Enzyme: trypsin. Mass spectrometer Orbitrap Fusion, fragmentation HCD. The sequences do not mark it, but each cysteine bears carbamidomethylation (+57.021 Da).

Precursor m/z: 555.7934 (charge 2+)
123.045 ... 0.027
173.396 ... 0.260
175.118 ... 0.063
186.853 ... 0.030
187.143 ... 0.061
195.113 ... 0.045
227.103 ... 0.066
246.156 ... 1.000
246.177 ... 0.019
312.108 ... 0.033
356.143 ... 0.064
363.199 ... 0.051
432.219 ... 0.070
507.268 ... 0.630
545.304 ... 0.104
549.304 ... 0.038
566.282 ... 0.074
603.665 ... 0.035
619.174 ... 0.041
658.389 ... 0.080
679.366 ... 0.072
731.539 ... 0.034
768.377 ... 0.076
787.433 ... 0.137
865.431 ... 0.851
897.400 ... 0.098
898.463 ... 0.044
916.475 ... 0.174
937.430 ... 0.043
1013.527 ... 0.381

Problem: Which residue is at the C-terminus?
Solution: Arginine, R.

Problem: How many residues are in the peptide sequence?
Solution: 10 residues in total.

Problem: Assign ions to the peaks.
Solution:
175.12  y1 +R
246.16  y2 +A
432.22  y4 +AD
545.30  y5 +I
658.39  y6 +L
787.43  y7 +E
916.48  y8 +E
1013.53  y9 +P
507.27  y9++
195.11  b2 +PP
566.28  b5 +EEL
679.37  b6 +I
865.43  b8 +AD
898.46  y8-H2O
227.10  internal-PE
356.14  internal-PEE

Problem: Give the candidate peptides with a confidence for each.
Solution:
1. PPEELIADAR - firm

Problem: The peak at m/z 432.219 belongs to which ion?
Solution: The ion observed at m/z 432.219 is y4. It represents the last 4 residues (ADAR), charge 1+.